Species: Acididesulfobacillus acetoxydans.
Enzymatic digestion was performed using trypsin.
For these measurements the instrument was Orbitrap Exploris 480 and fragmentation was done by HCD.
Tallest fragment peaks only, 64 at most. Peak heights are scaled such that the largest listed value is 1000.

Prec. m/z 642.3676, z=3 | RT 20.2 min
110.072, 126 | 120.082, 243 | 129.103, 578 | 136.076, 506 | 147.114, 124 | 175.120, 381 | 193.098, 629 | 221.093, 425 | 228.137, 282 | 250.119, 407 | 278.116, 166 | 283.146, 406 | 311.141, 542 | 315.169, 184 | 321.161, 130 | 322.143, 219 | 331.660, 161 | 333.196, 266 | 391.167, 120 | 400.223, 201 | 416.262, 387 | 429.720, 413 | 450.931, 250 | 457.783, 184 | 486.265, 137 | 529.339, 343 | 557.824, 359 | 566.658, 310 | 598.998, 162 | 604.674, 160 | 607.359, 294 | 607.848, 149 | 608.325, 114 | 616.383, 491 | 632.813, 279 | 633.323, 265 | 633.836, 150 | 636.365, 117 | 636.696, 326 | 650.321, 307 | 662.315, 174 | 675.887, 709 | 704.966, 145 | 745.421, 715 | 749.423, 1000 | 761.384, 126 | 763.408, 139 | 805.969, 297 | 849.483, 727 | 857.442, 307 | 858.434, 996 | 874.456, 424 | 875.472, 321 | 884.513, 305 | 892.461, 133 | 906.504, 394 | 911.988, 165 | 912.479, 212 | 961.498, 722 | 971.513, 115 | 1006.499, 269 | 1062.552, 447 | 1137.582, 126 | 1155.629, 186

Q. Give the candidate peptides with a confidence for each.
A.
* LNSLFHVAESGKIPTRR [very strong, 99%]

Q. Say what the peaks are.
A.
110.07 → immonium H
120.08 → immonium F
175.12 → y1
228.14 → b2
315.17 → b3
457.78 → y8++
557.82 → y10++
566.66 → y15+++
604.67 → y16+++
607.36 → y11++
633.84 → b12-NH3++
636.37 → p-H2O+++
636.70 → p-NH3+++
675.89 → y12++
749.42 → y13++
805.97 → y14++
849.48 → y15++
906.50 → y16++
1137.58 → b11-H2O